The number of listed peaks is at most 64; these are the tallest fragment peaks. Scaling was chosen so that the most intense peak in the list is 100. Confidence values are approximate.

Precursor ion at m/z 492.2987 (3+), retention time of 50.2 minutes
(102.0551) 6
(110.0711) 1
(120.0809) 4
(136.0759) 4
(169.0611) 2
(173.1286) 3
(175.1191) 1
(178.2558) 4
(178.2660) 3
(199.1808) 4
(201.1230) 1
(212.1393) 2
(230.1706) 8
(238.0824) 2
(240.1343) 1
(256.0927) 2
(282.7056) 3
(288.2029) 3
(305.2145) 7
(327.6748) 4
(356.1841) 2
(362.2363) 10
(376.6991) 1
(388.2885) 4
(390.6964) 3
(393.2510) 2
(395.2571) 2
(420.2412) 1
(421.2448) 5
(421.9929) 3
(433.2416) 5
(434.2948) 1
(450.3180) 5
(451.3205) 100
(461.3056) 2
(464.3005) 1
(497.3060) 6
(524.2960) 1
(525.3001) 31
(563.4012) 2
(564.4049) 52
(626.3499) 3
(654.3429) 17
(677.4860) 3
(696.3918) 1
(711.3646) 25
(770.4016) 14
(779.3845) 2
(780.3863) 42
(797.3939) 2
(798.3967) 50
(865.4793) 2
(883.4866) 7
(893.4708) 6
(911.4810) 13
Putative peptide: [TMTpro]-GYEGSLIK[TMTpro]
Estimated probability: 0.99
Mods: a TMTpro tag on the N-terminus and a TMTpro tag on K8
Elemental formula: C55[13C]14H113N11[15N]4O19
Calculated monoisotopic mass: 1473.8688 Da
Mass error: +3.7 ppm
Intensity explained: 82%
Bonds covered: 7 of 7
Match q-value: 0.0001
Precursor neutral mass: 1473.874 Da
Stretches of unproven order: none
What each peak is: y(1)+ = 451.3205, y(2)+ = 564.4049, y(2)++ = 282.7056, y(3)+ = 677.4860, b(1)+ = 362.2363, b(2)+ = 525.3001, b(3)+ = 654.3429, b(4)+ = 711.3646, b(5)+ = 798.3967, b(6)+ = 911.4810, y(1)-NH3+ = 434.2948, b(5)-H2O+ = 780.3863, b(6)-H2O+ = 893.4708, a(2)+ = 497.3060, a(3)+ = 626.3499, a(5)+ = 770.4016, a(6)+ = 883.4866, SL-CO internal = 173.1286, SL internal = 201.1230, imm(E) = 102.0551, imm(Y) = 136.0759, cleaved tag = 305.2145

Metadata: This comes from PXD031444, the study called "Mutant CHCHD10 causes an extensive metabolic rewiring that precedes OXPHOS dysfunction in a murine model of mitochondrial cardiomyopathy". The sample was sourced from Mus musculus. Sample details: material: heart. Enzyme used for proteolysis: trypsin. The fragmentation method was HCD, and the measurements were made on Orbitrap Fusion Lumos.